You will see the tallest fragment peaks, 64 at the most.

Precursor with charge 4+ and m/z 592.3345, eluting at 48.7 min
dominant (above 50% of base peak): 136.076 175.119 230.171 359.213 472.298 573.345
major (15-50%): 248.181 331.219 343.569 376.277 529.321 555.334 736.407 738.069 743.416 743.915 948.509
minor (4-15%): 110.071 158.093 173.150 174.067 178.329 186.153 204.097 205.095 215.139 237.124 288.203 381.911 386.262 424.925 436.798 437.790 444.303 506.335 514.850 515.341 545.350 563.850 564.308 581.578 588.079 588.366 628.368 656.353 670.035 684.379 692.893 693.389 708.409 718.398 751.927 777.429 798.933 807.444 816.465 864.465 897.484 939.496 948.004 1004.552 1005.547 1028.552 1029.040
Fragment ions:
  136.076 imm. Y
  158.093 y1-NH3
  175.119 y1
  215.139 LT internal
  230.171 whole tag
  288.203 y2
  331.219 a1
  343.569 y6³⁺
  359.213 b1
  381.911 y7³⁺
  424.925 y8³⁺
  436.798 y5²⁺
  444.303 a2
  472.298 b2
  506.335 y6-NH3²⁺
  514.850 y6²⁺
  545.350 a3
  555.334 b3-H2O
  563.850 y7-NH3²⁺
  573.345 b3
  588.079 p-NH3⁴⁺
  628.368 y8-NH3²⁺
  670.035 y14³⁺
  692.893 y9-NH3²⁺
  693.389 y9-NH3²⁺ isotope
  708.409 a4
  718.398 b4-H2O
  736.407 b4
  743.416 y10-NH3²⁺
  743.915 y10-NH3²⁺ isotope
  751.927 y10²⁺
  807.444 y11-NH3²⁺
  864.465 b5
  897.484 y12²⁺
  939.496 y13-NH3²⁺
  948.004 y13²⁺
  1004.552 y14²⁺
Peptide: [+229.1629]-ELTYQTEEDRK[+229.1629]NILR (tentative, 50%); or [+229.1629]-ELTYQTEEDRK[+229.1629]NLLR (tentative, 50%)
The I/L forms fit the peaks equally well.
Precursor neutral mass: 2365.309 Da

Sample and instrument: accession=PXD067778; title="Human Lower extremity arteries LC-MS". Organism of origin: Homo sapiens. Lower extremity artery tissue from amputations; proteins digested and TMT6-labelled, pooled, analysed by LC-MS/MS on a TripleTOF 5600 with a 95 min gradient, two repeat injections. Experimental condition: material: lower extremity artery. enzyme=trypsin. The instrument was TripleTOF 5600, and the fragmentation method was HCD.